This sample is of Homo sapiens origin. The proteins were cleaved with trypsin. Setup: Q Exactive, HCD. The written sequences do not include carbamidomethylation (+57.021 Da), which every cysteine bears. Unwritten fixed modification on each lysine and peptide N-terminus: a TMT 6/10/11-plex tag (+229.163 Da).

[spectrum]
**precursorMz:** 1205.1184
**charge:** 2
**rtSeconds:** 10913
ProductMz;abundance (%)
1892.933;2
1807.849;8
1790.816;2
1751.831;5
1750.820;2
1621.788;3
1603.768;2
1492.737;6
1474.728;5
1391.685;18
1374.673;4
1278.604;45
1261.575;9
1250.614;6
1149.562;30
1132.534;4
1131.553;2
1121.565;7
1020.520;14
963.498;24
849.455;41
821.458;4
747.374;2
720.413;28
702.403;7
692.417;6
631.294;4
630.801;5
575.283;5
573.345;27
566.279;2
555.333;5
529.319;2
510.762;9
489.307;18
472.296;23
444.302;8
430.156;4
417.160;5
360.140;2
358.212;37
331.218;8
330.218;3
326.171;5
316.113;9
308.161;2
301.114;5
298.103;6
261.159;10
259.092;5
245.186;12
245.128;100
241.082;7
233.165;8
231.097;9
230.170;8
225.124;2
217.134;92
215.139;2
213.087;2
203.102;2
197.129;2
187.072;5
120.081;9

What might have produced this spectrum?
EITFENGEELTEEGLPFLI [99%]

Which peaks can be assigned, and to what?
120.081  F immonium
187.072  GE internal
197.129  IT-H2O internal
203.102  TE-CO internal
213.087  TE-H2O internal
215.139  IT internal
217.134  PF-CO internal
230.170  whole tag
231.097  TE internal
233.165  FL-CO internal
241.082  EE-H2O internal
245.128  PF internal
245.186  y2
259.092  EE internal
261.159  FL internal
298.103  GEE-H2O internal
301.114  ENG internal
316.113  GEE internal
331.218  a1
358.212  LPF internal
360.140  TEE internal
417.160  TEEG internal
430.156  ENGE internal
444.302  a2
472.296  b2
489.307  y4
555.333  b3-H2O
573.345  b3
692.417  a4
702.403  b4-H2O
720.413  b4
821.458  a5
849.455  b5
963.498  b6
1020.520  b7
1121.565  a8
1131.553  b8-H2O
1132.534  b8-NH3
1149.562  b8
1250.614  a9
1261.575  b9-NH3
1278.604  b9
1374.673  b10-NH3
1391.685  b10
1474.728  b11-H2O
1492.737  b11
1603.768  b12-H2O
1621.788  b12
1750.820  b13
1790.816  b14-NH3
1807.849  b14